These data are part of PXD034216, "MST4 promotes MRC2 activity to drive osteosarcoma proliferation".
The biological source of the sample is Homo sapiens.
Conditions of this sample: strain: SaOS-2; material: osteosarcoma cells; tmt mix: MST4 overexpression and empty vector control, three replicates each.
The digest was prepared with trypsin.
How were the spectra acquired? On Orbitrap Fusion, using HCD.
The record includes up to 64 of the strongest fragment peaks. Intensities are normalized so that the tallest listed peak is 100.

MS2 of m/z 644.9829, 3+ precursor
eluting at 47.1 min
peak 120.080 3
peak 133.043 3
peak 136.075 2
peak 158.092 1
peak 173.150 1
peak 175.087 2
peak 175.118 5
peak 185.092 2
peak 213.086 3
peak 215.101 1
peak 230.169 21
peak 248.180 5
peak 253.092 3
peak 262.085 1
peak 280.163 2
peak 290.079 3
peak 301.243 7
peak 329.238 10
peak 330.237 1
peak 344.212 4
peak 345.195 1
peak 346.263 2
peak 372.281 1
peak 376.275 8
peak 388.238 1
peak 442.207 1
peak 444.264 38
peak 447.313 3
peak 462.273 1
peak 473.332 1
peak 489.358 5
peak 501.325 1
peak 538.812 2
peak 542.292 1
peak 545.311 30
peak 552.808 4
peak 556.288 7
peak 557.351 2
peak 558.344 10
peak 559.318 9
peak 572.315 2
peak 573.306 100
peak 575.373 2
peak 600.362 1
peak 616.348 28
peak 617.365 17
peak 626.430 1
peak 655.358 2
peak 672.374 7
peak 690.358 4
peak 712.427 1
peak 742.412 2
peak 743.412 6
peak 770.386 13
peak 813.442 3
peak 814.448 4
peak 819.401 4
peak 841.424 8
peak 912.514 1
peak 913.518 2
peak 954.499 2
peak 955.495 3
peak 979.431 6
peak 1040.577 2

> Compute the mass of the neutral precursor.
1931.927 Da, the result of (m/z minus 1.00728) times 3.

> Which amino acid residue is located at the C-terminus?
Arginine, R.

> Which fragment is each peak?
y1	175.118
y5	559.318
y5++	280.163
y6	690.358
y7	819.401
y8	979.431
b1	344.212
b3	556.288
b4	655.358
b5	770.386
b6	841.424
b7	954.499
y1-NH3	158.092
y5-NH3	542.292
immonium C(cam)	133.043
whole tag	230.169

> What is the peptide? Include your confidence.
(+229.16)-NPDVDAIC(+57.02)EMPSLSR - confident

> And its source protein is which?
DNA excision repair protein ERCC-6-like (ERCC6L, Q2NKX8), residues 349 to 363.

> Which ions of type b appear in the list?
b1, b3, b4, b5, b6 and b7.

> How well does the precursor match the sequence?
The expected m/z is 644.9834, making the error -0.8 ppm.